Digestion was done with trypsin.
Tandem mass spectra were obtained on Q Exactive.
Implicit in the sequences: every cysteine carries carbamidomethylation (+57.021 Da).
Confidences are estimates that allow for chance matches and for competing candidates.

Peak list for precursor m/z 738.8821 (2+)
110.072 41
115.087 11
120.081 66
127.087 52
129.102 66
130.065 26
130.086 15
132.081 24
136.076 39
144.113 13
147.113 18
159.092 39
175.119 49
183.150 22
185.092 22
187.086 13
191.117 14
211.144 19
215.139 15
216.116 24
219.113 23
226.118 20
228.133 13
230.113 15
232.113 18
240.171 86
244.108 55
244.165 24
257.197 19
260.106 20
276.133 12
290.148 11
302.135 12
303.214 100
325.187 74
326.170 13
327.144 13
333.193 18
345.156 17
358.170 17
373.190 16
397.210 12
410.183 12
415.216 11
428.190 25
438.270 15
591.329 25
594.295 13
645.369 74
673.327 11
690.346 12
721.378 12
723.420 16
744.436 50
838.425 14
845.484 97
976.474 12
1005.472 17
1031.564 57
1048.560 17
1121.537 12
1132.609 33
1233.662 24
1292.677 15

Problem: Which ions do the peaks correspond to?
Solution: 175.12 y1+ +R; 303.21 y2+ +K; 645.37 y6+; 744.44 y7+ +V; 845.48 y8+ +T; 1031.56 y9+ +W; 1132.61 y10+ +T; 1233.66 y11+ +T; 244.11 b2+ +GW; 345.16 b3+ +T; 327.14 b3-H2O+; 428.19 b4-H2O+; 216.12 a2+; 228.13 int. VGA; 159.09 immonium W

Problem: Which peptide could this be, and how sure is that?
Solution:
1. GWTTWTVGAVDKR (0.99)

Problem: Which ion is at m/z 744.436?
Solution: m/z 744.436 is identified as y7+, representing the last 7 residues (VGAVDKR), charge 1+.

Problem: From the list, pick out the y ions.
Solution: y1, y2, y6, y7, y8, y9, y10 and y11.